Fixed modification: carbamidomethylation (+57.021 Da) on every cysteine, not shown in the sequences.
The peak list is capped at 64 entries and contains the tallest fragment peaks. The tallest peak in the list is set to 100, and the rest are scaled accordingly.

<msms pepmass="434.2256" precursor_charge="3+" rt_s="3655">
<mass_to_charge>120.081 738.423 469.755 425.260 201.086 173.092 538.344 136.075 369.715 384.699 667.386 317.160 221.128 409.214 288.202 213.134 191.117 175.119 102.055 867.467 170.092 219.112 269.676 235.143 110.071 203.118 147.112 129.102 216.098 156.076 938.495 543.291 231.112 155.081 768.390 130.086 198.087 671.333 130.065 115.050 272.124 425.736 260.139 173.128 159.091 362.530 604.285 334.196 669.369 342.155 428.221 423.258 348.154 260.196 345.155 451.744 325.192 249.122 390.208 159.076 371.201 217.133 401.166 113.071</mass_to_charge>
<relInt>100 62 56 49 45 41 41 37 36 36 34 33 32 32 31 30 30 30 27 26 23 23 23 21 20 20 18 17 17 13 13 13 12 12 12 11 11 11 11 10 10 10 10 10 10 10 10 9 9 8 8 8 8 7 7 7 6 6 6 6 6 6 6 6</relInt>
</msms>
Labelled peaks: 175.119: y1 +R, 288.202: y2 +L, 425.260: y3 +H, 213.134: y3^2, 538.344: y4 +I, 269.676: y4^2, 667.386: y5 +E, 334.196: y5^2, 738.423: y6 +A, 369.715: y6^2, 867.467: y7 +E, 938.495: y8 +A, 469.755: y8^2, 543.291: y9^2 +F, 362.530: y9^3, 115.050: b2 +GG, 216.098: b3 +T, 325.192: y5-18^2, 198.087: b3-18, 345.155: b4-18, 428.221: prec-18^3, 159.076: int(GT), 173.092: int(AE-28), 191.117: int(FA-28), 201.086: int(AE), 219.112: int(FA), 221.128: int(TF-28), 231.112: int(TF-18), 249.122: int(TF), 272.124: int(AEA), 348.154: int(FAE), 401.166: int(AEAE), 102.055: imm E, 110.071: imm H, 120.081: imm F
Candidates: {"GGTFAEAEIHLR": "confident, 99%"}
Modified residues: none
Monoisotopic mass: 1299.6571 Da
Error: -1.7 ppm
Matched intensity: 68%
Cleavages seen: 10 of 11
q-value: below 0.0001

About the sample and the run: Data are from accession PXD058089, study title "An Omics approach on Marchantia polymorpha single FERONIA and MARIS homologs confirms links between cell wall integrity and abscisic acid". Origin (species): Marchantia polymorpha. Sample details: run type: fraction series; material: thallus with rhizoids; pooled conditions: Tak-1, Tak-2, Mpfer-1, Mpmri-1; extract: strong cation exchange fractionation; fraction: SCX fraction 8. The protein sample was treated with trypsin for digestion. Fragmentation: HCD; instrument: Q Exactive Plus.